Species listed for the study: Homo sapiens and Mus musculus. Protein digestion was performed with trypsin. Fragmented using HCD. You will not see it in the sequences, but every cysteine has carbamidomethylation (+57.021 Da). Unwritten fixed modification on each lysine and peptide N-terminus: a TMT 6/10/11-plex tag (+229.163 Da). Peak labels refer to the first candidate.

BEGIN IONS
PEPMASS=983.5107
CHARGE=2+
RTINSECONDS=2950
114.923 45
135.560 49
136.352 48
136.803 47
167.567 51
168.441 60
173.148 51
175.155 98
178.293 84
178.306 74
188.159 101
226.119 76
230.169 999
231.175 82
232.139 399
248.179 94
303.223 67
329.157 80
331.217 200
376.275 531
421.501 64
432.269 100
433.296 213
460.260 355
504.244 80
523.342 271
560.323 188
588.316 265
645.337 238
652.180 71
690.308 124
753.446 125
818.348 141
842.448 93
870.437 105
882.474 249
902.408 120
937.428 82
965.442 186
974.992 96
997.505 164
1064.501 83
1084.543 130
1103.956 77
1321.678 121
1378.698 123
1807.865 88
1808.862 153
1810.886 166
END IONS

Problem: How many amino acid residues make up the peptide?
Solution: Peptide length = 13 residues.

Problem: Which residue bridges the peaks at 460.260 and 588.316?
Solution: The spacing of 128.056 matches glutamine (Q), whose residue mass is 128.059.

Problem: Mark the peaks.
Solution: 226.119 internal PQ; 230.169 tag ion; 303.223 a1; 331.217 b1; 376.275 y1; 432.269 a2; 460.260 b2; 523.342 y2; 560.323 a3; 588.316 b3; 645.337 b4; 882.474 y5; 974.992 parent-NH3++; 997.505 y6; 1084.543 b8; 1321.678 y9; 1378.698 y10

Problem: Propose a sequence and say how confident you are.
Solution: TEQGPQVDETQ[+0.9840]FK - 0.95